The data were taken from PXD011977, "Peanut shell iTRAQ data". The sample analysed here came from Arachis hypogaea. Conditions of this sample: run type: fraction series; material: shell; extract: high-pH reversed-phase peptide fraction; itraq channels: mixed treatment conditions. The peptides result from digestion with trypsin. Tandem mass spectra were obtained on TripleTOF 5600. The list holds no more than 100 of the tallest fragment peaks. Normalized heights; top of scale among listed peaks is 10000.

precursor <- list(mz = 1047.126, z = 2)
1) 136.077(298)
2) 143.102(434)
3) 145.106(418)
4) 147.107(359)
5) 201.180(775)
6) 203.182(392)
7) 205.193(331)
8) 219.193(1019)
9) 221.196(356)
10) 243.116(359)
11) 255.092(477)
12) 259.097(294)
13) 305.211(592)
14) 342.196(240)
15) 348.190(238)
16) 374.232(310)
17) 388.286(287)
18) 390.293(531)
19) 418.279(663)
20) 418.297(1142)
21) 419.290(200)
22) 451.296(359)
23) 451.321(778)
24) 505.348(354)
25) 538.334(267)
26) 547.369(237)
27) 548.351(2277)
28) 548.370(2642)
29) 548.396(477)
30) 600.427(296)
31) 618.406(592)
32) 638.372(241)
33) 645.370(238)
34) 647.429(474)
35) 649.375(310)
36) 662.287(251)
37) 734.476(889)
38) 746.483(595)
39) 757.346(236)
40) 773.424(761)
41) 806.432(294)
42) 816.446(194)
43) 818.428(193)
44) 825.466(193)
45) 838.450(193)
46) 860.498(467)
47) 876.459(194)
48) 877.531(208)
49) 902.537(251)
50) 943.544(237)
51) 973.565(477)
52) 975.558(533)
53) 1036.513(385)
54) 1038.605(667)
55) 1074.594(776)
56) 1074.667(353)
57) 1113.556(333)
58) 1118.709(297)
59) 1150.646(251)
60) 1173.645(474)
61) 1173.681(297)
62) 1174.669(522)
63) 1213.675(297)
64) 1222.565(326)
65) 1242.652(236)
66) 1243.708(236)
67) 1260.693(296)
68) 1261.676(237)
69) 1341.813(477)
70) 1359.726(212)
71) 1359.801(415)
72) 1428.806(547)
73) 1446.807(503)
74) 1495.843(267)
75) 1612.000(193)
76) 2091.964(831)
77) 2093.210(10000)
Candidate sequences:
  [iTRAQ8plex]-LSLQNDVVSVSVPK[iTRAQ8plex], probability 99%
Formula: C79[13C]14H161N23[15N]2O28
Share of listed intensity explained: 28%
Cleavages seen: 12 of 13
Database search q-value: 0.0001
Measured neutral mass: 2092.237 Da
Stretches of unproven order: S2-L3
Ion assignments: 305.21 = cleaved tag; 418.30 = b1; 451.32 = y1; 548.37 = y2; 618.41 = b3; 647.43 = y3; 734.48 = y4; 746.48 = b4; 860.50 = b5; 975.56 = b6; 1038.61 = precursor-NH3++; 1074.59 = b7; 1118.71 = y8; 1173.68 = b8; 1243.71 = b9-NH3; 1260.69 = b9; 1359.80 = b10; 1428.81 = b11-H2O; 1446.81 = b11